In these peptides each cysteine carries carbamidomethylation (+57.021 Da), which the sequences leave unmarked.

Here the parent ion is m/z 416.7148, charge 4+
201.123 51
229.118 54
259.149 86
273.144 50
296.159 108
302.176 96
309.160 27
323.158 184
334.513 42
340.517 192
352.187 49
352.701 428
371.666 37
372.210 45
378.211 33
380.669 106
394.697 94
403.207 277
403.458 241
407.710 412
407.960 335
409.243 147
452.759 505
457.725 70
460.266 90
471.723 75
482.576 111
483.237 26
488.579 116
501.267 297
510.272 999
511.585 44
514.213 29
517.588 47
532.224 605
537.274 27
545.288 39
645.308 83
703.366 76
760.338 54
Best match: LSTDDLN[Deamidated]SLIAHAHR
Estimated confidence: almost certain, 99%
Modifications: deamidation on N7 | Molecular formula: C70H114N22O25 | Calculated mass: 1662.8325 Da | Error: -1.5 ppm | Protein: MICOS complex subunit Mic60 (Immt, Q8CAQ8) | Residues: 395-409 | Protein's organism: Mus musculus | Observed mass: 1662.830 Da
Fragment matches:
y5²⁺: 296.159
y6²⁺: 352.701
y7²⁺: 409.243
y8²⁺: 452.759
y9²⁺: 510.272
y9³⁺: 340.517
y10³⁺: 378.211
y13³⁺: 488.579
y14³⁺: 517.588
b2: 201.123
b5: 532.224
b6: 645.308
b7: 760.338
y9-H2O²⁺: 501.267
b5-H2O: 514.213
int DL: 229.118

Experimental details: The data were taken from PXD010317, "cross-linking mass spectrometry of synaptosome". Sample: Mus musculus. Cross-linking mass spectrometry with the MS-cleavable cross-linker DSSO was used to map protein-protein interactions and complex architecture in synaptosome and microsome fractions from mouse hippocampus and cerebellum. Each preparation was fractionated by strong cation exchange and the later, higher-charged fractions were analysed by LC-MS. The sample: run type: fraction series; strain: C57BL/6; material: hippocampus; extract: synaptosome fraction; treatment: DSSO cross-linking; fraction: SCX fraction 17. Digested with trypsin. Fragmentation was carried out by CID, with LTQ Orbitrap Elite as the instrument.